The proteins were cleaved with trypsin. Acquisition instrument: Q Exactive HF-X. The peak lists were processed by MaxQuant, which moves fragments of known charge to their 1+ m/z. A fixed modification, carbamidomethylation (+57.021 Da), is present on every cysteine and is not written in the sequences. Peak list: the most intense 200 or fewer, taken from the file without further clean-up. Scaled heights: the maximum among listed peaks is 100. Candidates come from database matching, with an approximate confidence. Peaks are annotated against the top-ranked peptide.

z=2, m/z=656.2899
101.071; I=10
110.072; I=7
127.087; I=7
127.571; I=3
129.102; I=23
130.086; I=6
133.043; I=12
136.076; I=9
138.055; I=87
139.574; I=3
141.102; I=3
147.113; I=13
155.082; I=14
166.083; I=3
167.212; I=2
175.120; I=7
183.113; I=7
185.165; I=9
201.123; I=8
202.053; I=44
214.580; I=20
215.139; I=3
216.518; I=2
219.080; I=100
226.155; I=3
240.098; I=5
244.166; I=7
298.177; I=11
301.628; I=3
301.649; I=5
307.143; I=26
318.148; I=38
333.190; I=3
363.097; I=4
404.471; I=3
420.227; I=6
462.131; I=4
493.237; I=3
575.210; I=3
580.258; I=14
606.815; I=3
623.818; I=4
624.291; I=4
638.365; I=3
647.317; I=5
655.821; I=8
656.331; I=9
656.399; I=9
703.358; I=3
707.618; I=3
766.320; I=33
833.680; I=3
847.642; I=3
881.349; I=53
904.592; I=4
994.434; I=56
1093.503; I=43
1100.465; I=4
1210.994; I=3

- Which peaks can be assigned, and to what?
  147.113 -> y1 | 307.143 -> y2 | 420.227 -> y3 | 580.258 -> y4 | 766.320 -> y6 | 881.349 -> y7 | 994.434 -> y8 | 1093.503 -> y9 | 219.080 -> b2 | 318.148 -> b3 | 129.102 -> y1-H2O | 130.086 -> y1-NH3 | 155.082 -> b2-CH4SO | 624.291 -> parent-CH4SO++ | 462.131 -> internal-DGEC | 133.043 -> Imm-C(cam)

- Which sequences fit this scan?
  AM[+15.9949]VIDGECICK
Probability: 99%